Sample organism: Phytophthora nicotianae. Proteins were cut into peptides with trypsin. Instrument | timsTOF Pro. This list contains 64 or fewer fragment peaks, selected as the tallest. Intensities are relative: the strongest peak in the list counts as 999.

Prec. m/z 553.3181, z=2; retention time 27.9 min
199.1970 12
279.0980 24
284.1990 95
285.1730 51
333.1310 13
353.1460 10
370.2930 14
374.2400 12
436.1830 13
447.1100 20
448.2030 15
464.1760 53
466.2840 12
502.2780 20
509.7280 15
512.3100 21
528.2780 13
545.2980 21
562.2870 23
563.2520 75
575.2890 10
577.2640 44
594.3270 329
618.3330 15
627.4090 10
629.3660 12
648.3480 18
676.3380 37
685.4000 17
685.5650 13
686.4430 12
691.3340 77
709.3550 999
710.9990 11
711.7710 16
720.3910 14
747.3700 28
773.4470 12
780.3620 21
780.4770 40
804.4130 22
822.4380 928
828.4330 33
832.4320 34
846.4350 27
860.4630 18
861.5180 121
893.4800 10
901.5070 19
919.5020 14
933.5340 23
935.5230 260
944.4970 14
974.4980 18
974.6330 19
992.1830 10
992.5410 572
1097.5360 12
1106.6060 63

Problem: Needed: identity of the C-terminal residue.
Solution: Lysine [K].

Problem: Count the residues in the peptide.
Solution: It has 10 residues.

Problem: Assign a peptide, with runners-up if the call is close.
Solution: LGLIDYGQVK
Confidence: 0.99

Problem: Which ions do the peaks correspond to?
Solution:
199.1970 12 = ?
279.0980 24 = int DY
284.1990 95 = b3
285.1730 51 = ?
333.1310 13 = ?
353.1460 10 = ?
370.2930 14 = ?
374.2400 12 = y3
436.1830 13 = ?
447.1100 20 = ?
448.2030 15 = ?
464.1760 53 = int DYGQ
466.2840 12 = ?
502.2780 20 = ?
509.7280 15 = ?
512.3100 21 = b5
528.2780 13 = ?
545.2980 21 = ?
562.2870 23 = ?
563.2520 75 = ?
575.2890 10 = ?
577.2640 44 = ?
594.3270 329 = y5
618.3330 15 = ?
627.4090 10 = ?
629.3660 12 = ?
648.3480 18 = ?
676.3380 37 = ?
685.4000 17 = ?
685.5650 13 = ?
686.4430 12 = ?
691.3340 77 = ?
709.3550 999 = y6
710.9990 11 = ?
711.7710 16 = ?
720.3910 14 = ?
747.3700 28 = ?
773.4470 12 = ?
780.3620 21 = ?
780.4770 40 = ?
804.4130 22 = ?
822.4380 928 = y7
828.4330 33 = ?
832.4320 34 = ?
846.4350 27 = ?
860.4630 18 = b8
861.5180 121 = ?
893.4800 10 = ?
901.5070 19 = ?
919.5020 14 = ?
933.5340 23 = ?
935.5230 260 = y8
944.4970 14 = ?
974.4980 18 = ?
974.6330 19 = ?
992.1830 10 = ?
992.5410 572 = y9
1097.5360 12 = ?
1106.6060 63 = ?

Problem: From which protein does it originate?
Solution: Protein kinase domain-containing protein (L915_00641, W2HN75), residues 403 to 412 (not unique: other genes encoding it, 3).

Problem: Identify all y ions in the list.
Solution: y3, y5, y6, y7, y8 and y9.

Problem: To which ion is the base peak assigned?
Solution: The m/z 709.3550 peak is y6, meaning the last 6 residues (DYGQVK), charge 1+.

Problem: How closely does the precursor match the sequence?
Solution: The theoretical value, m/z 553.3162, yields a relative error of +3.4 ppm.